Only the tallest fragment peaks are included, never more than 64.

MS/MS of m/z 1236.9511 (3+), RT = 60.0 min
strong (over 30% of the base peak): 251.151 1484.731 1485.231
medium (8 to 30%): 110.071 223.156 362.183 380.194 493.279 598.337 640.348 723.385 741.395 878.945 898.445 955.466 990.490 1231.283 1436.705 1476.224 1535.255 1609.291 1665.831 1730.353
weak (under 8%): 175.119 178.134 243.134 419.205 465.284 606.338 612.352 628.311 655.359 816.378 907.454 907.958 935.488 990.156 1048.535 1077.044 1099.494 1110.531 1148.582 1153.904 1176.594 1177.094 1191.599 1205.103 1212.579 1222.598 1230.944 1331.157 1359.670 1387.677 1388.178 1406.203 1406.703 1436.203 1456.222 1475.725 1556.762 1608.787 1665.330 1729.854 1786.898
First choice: HLEIFTPPGGGGHGGAAPE(cam)LPPAQPRPDAGGDFYLR
P(correct): 30%
Precursor neutral mass: 3707.831 Da
Peak assignments: 175.12: y(1) | 598.34: y(4) | 898.45: y(8) | 1110.53: y(10) | 878.95: y(16)^2 | 1077.04: y(19)^2 | 1176.59: y(22)^2 | 1205.10: y(23)^2 | 1387.68: y(28)^2 | 1436.20: y(29)^2 | 1484.73: y(30)^2 | 1535.26: y(31)^2 | 1608.79: y(32)^2 | 1665.33: y(33)^2 | 1729.85: y(34)^2 | 251.15: b(2) | 380.19: b(3) | 493.28: b(4) | 640.35: b(5) | 741.40: b(6) | 1556.76: b(17) | 1406.20: b(28)^2 | 1475.73: y(30)-H2O^2 | 1476.22: y(30)-NH3^2 | 362.18: b(3)-H2O | 723.39: b(6)-H2O | 223.16: a(2) | 465.28: a(4) | 612.35: a(5) | 1230.94: prec-H2O^3 | 1231.28: prec-NH3^3 | 243.13: internal LE | 110.07: immonium H | 1177.09: y(22)^2 M+1 | 1388.18: y(28)^2 M+1 | 1406.70: b(28)^2 M+1 | 1436.71: y(29)^2 M+1 | 1485.23: y(30)^2 M+1 | 1609.29: y(32)^2 M+1 | 1665.83: y(33)^2 M+1 | 1730.35: y(34)^2 M+1

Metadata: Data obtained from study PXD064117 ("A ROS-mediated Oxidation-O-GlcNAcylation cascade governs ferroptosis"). The sample under study is from Homo sapiens. The study examines how ferroptosis-induced reactive oxygen species oxidise and activate O-GlcNAc transferase (OGT), which O-GlcNAcylates FOXK2 to drive SLC7A11 transcription and ferroptosis resistance in hepatocellular carcinoma. Immunoprecipitated FOXK2 and gel-purified OGT were digested and analysed by LC-MS/MS to map O-GlcNAcylation and oxidation sites. Conditions of this sample: material: immunoprecipitated FOXK2 protein; extract: FOXK2 immunoprecipitation, S-Trap digest. enzyme=trypsin. For these measurements the instrument was Orbitrap Fusion Lumos and fragmentation was done by HCD.